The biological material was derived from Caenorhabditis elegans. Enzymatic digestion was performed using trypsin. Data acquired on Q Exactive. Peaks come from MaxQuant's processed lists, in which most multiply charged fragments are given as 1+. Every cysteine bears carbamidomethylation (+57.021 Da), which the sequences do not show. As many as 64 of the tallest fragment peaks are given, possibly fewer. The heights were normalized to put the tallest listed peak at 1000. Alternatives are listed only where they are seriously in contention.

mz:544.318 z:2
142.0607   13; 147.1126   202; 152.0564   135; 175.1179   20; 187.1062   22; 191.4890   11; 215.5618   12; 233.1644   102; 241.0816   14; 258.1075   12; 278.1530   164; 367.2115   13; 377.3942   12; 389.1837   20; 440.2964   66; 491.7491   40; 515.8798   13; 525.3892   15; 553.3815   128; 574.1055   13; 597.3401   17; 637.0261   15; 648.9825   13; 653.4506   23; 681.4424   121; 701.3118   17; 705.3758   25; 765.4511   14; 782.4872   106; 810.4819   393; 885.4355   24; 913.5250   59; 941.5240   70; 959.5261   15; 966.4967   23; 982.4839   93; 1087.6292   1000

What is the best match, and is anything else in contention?
1) RLLGIQEMK (confidence 99%)

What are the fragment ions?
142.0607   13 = unassigned; 147.1126   202 = y1+; 152.0564   135 = unassigned; 175.1179   20 = unassigned; 187.1062   22 = unassigned; 191.4890   11 = unassigned; 215.5618   12 = unassigned; 233.1644   102 = unassigned; 241.0816   14 = unassigned; 258.1075   12 = int QE; 278.1530   164 = y2+; 367.2115   13 = unassigned; 377.3942   12 = unassigned; 389.1837   20 = y3-H2O+; 440.2964   66 = b4+; 491.7491   40 = unassigned; 515.8798   13 = unassigned; 525.3892   15 = a5+; 553.3815   128 = b5+; 574.1055   13 = unassigned; 597.3401   17 = unassigned; 637.0261   15 = unassigned; 648.9825   13 = unassigned; 653.4506   23 = unassigned; 681.4424   121 = b6+; 701.3118   17 = unassigned; 705.3758   25 = unassigned; 765.4511   14 = unassigned; 782.4872   106 = a7+; 810.4819   393 = b7+; 885.4355   24 = unassigned; 913.5250   59 = y8-H2O+; 941.5240   70 = b8+; 959.5261   15 = unassigned; 966.4967   23 = unassigned; 982.4839   93 = unassigned; 1087.6292   1000 = parent+

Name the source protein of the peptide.
Probable rRNA-processing protein EBP2 homolog (C18A3.3, Q09958), residues 178 to 186.

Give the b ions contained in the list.
b4, b5, b6, b7 and b8.

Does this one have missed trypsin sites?
1, after R1.